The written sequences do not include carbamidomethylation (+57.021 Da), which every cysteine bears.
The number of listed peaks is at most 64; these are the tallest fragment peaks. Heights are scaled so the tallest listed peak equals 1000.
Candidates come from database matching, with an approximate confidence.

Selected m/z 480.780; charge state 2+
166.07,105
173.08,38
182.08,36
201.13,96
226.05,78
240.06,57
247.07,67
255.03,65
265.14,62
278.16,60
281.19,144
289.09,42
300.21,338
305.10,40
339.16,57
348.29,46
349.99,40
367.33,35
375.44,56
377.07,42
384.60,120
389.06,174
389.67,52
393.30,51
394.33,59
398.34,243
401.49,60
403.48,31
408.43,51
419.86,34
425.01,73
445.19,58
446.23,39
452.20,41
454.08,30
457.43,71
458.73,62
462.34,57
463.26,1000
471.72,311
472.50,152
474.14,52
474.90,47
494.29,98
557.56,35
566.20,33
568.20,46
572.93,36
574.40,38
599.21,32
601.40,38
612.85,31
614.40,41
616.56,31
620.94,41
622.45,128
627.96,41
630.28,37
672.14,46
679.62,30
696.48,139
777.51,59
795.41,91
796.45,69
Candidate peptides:
* [Gln->pyro-Glu]-QQVKTKVF (prob. 99%)
Modifications: cyclisation to pyroglutamate on the N-terminus
Theoretical neutral mass: 959.5440 Da
Matched intensity: 25%
Cleavages seen: 6 of 7
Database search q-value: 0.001
From protein: Alpha-2-macroglobulin (A2M, P01023)
Taxon: Homo sapiens
Neutral mass: 959.545 Da
Order taken from the database: Q1-Q2
Fragment assignments:
166.07,y1
265.14,y2
393.30,y3
494.29,y4
622.45,y5
240.06,b2
339.16,b3
696.48,b6
795.41,b7
398.34,b7++
777.51,b7-H2O
471.72,precursor-H2O++

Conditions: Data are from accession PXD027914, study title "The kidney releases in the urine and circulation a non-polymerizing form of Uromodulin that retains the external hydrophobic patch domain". Origin (species): Homo sapiens. Recorded for this sample: method: Orbitrap Fusion Lumos, chymotrypsin digest, CID. The digesting enzyme was chymotrypsin. Fragmentation mode: CID. Fragment tolerance: 0.5 m/z.